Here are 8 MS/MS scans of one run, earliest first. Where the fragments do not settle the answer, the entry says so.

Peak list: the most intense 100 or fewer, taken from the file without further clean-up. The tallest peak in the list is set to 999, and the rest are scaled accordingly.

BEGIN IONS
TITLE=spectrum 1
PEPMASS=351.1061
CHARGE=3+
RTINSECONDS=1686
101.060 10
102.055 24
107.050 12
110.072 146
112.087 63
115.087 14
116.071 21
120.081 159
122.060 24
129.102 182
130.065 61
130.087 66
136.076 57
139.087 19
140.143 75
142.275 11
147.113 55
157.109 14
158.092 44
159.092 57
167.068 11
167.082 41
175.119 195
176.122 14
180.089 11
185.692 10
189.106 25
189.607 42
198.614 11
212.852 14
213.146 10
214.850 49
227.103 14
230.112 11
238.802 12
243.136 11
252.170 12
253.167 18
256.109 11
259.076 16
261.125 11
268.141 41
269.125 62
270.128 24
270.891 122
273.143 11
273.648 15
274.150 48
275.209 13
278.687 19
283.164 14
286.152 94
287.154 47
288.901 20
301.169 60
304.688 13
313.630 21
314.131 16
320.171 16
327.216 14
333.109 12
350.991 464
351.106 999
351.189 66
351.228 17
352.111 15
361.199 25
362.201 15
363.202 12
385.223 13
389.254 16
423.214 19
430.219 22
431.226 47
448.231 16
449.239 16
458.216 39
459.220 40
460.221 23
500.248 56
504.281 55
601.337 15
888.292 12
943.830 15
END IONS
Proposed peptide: unidentified

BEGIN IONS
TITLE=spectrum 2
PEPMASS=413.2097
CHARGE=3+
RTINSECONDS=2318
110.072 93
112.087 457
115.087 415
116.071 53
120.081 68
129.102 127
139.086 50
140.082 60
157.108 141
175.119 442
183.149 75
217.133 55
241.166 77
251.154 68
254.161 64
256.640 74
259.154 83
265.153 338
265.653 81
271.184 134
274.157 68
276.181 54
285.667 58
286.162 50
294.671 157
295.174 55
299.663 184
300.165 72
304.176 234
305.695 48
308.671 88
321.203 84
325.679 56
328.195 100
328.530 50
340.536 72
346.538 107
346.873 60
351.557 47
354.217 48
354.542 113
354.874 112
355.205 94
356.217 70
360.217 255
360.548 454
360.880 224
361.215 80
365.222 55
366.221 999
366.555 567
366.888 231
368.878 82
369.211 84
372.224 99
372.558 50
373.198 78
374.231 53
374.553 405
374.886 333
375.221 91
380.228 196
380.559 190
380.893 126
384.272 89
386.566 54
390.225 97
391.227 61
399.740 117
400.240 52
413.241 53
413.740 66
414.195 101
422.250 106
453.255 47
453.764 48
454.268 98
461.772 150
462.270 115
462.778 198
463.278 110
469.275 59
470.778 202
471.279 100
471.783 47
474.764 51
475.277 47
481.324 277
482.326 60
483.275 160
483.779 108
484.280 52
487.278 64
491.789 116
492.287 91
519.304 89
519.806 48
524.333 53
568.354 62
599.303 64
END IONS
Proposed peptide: unassigned

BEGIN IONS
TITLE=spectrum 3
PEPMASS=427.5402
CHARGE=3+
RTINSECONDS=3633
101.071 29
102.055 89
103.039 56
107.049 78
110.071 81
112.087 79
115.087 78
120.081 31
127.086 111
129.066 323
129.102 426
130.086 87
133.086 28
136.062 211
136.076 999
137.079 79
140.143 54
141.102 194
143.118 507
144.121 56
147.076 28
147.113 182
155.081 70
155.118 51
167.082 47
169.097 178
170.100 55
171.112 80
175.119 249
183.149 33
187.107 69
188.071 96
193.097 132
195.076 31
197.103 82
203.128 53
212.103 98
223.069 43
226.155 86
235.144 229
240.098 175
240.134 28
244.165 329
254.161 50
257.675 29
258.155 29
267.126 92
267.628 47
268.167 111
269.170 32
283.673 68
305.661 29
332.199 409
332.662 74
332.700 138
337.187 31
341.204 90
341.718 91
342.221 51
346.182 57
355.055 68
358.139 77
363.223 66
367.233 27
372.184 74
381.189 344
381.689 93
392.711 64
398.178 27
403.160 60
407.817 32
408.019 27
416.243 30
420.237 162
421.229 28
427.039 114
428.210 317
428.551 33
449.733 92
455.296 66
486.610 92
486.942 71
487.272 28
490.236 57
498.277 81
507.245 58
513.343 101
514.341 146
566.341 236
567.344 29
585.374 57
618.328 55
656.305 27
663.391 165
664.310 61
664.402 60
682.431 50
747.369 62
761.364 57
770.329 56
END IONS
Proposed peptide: KPFC(+57.02)DIM(+15.99)EPK
Conf.: possible
Fragment assignments: Imm-E 102.055 | Imm-F 120.081 | y1-H2O 129.102 | y1-NH3 130.086 | y1 147.113 | y3++ 187.107 | b2 226.155 | y2 244.165 | b6-H2O++ 372.184 | b6++ 381.189 | b6++ 13C 381.689 | b6 761.364

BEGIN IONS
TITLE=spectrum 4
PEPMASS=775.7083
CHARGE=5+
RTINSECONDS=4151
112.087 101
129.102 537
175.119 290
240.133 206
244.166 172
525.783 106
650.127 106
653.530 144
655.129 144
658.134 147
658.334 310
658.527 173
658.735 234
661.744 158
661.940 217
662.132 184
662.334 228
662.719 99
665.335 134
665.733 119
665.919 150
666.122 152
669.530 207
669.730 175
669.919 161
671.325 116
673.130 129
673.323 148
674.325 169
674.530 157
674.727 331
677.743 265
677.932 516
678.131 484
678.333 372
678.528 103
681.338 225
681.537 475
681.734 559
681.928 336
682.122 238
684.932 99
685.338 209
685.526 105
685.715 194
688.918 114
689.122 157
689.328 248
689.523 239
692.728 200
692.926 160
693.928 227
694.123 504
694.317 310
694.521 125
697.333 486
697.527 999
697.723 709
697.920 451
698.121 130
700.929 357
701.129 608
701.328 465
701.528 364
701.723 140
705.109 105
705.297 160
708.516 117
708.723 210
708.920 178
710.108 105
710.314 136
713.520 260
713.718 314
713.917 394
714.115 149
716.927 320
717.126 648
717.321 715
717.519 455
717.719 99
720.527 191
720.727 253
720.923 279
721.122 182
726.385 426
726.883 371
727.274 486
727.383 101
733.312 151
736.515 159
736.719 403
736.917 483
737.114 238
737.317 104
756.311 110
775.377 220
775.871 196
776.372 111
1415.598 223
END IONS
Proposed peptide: no peptide assigned

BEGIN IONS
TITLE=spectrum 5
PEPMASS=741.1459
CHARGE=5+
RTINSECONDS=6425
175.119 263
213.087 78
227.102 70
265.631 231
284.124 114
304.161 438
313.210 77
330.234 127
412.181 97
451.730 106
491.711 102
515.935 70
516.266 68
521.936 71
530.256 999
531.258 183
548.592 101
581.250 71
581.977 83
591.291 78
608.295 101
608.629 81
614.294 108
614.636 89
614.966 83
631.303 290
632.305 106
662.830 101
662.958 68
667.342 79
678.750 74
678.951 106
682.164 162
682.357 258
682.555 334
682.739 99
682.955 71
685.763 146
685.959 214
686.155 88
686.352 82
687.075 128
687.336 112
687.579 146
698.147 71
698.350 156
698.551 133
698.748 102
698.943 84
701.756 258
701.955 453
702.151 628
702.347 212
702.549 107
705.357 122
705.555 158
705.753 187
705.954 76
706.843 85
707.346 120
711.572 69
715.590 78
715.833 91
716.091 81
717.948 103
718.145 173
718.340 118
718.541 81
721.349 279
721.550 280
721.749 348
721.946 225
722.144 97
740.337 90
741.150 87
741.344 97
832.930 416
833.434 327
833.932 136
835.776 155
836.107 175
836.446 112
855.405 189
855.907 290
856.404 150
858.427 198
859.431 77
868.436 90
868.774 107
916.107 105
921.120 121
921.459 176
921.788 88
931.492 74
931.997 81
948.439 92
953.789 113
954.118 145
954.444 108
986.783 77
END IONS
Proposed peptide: not identified

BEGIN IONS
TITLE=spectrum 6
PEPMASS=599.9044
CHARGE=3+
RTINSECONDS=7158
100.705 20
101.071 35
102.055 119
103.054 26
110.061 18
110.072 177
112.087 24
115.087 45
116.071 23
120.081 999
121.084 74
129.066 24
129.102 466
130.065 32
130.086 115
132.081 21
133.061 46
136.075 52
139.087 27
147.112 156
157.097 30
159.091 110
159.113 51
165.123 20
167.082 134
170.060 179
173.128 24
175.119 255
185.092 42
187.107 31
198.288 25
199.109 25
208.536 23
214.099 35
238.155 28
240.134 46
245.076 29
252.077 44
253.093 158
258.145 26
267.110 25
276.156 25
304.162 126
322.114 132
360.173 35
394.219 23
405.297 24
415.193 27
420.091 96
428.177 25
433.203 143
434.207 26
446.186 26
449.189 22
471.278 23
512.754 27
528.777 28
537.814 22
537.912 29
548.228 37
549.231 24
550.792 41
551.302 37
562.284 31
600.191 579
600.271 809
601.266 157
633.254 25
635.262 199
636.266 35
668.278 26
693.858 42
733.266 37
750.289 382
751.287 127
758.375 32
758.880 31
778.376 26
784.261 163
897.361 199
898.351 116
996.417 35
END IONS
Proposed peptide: not identified

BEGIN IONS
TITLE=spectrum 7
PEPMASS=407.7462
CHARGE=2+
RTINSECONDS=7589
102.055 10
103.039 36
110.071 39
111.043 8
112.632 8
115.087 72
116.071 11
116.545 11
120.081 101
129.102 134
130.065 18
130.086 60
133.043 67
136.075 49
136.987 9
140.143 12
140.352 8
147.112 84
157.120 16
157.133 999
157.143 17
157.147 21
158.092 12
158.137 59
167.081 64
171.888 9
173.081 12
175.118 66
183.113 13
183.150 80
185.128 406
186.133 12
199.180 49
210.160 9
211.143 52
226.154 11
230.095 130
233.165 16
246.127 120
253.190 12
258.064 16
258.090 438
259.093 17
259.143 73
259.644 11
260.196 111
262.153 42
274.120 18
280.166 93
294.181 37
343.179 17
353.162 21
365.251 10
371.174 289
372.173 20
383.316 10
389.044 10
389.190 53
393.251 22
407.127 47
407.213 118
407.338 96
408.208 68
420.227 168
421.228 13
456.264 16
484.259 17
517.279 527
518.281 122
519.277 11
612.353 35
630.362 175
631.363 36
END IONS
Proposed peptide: AILPC(+57.02)IK
Conf.: possible
Could also be: AIIPC(+57.02)IK (unlikely)
I/L variants: identical fragment masses.
Fragment assignments (best match): y1-H2O 129.102 | y1-NH3 130.086 | Imm-C(cam) 133.043 | y1 147.112 | a2 157.133 | internal LP-CO 183.150 | b2 185.128 | b2 13C 186.133 | internal LP 211.143 | internal PC(+57.02)-CO 230.095 | internal C(+57.02)I-CO 246.127 | internal PC(+57.02) 258.090 | internal PC(+57.02) 13C 259.093 | y4++ 259.143 | y4++ 13C 259.644 | y2 260.196 | internal C(+57.02)I 274.120 | internal LPC(+57.02) 371.174 | y3 420.227 | y3 13C 421.228 | internal ILPC(+57.02) 484.259 | y4 517.279 | y4 13C 518.281 | y5 630.362 | y5 13C 631.363

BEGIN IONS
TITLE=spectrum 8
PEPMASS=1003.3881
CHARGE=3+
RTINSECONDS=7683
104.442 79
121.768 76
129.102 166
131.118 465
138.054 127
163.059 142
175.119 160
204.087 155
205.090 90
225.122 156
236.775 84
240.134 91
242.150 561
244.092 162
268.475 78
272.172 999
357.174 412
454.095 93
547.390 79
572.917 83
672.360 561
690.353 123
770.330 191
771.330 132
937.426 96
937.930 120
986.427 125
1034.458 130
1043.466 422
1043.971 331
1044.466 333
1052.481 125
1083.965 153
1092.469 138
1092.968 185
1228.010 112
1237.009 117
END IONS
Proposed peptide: no peptide assigned

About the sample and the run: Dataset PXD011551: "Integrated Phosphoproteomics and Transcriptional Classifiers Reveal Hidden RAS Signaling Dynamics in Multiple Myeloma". The specimen is from Homo sapiens. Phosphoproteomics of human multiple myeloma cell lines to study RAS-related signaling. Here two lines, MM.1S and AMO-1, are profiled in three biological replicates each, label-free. Sample conditions: health: multiple myeloma; strain: AMO-1; extract: phosphopeptide enrichment (Fe3+-IMAC). Proteins were proteolysed with trypsin. The peptide ions were fragmented by HCD; the mass spectrometer was Q Exactive Plus.